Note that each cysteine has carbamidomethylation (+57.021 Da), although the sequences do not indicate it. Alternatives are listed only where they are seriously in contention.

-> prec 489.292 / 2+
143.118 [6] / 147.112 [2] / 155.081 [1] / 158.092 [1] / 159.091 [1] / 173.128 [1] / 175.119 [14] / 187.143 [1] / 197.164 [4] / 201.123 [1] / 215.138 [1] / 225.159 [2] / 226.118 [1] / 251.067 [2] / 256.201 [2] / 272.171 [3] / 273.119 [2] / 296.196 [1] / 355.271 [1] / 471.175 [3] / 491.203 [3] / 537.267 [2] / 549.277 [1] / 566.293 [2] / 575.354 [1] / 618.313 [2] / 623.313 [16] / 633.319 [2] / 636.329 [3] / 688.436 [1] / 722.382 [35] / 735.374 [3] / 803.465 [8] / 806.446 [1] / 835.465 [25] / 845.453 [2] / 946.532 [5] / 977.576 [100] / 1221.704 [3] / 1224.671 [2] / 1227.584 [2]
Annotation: prec 977.576 | y5 623.313 | y1 175.119 | b7 803.465 | y4 566.293 | y2-NH3 273.119 | b5 575.354 | y1-NH3 158.092 | b3 355.271 | b6 688.436
Match: LLKGYIDR
Assignment confidence: 0.35
Also possible: LLKGYDIR - 0.35; anything else - 0.30
Observed mass: 976.569 Da

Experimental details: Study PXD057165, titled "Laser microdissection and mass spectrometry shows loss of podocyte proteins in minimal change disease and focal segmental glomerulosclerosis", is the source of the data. The sample under study is from Homo sapiens. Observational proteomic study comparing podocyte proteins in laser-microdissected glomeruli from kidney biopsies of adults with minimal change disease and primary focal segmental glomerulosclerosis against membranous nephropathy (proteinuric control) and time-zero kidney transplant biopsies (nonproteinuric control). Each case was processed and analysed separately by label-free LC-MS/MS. Experimental condition: material: kidney glomeruli (laser-microdissected, FFPE biopsy); clinical group: membranous nephropathy. Protease: trypsin. MS used: Q Exactive.